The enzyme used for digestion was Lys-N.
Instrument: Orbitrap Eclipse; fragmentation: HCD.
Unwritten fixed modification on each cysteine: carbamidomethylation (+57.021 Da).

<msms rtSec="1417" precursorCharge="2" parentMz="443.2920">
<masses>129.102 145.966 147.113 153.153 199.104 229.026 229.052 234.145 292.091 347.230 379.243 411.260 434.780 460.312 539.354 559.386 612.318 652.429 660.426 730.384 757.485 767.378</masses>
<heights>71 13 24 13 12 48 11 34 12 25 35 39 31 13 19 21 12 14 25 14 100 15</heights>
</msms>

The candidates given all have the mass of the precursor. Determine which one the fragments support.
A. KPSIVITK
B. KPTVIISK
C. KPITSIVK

Candidate B.

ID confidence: confident
Peak assignments: 129.102: y1-H2O, 147.113: y1, 234.145: y2, 347.230: y3, 379.243: y7^2, 411.260: int(PTVI), 434.780: precursor-NH3^2, 460.312: y4, 539.354: b5, 559.386: y5, 652.429: b6, 660.426: y6, 757.485: y7